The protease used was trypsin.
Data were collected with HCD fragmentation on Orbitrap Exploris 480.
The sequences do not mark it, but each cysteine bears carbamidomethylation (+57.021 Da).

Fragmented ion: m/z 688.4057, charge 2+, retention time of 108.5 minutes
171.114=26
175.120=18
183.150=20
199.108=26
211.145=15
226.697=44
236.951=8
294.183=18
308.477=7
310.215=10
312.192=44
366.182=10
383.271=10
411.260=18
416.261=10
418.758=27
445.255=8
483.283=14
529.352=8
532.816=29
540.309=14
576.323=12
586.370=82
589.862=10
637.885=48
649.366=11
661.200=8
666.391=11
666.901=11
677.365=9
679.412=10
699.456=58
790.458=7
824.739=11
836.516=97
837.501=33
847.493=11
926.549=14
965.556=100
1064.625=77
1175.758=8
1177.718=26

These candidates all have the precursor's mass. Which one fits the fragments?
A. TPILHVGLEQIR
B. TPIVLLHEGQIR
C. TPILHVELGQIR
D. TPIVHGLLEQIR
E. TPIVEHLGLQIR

E fits best. Match counts for b and y ions: 8 for A, 11 for B, 10 for C, 11 for D and 19 for E.

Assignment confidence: secure
Peaks accounted for: a2 (171.114) | y1 (175.120) | internal-PI-CO (183.150) | b2 (199.108) | internal-PI (211.145) | b3-H2O (294.183) | internal-PIV (310.215) | b3 (312.192) | internal-VEH (366.182) | b4 (411.260) | y3 (416.261) | y7++ (418.758) | y8++ (483.283) | y4 (529.352) | y9++ (532.816) | b5 (540.309) | y5 (586.370) | y11++ (637.885) | a6 (649.366) | b6 (677.365) | parent-H2O++ (679.412) | y6 (699.456) | b7 (790.458) | y7 (836.516) | y8 (965.556) | y9 (1064.625) | y10 (1177.718)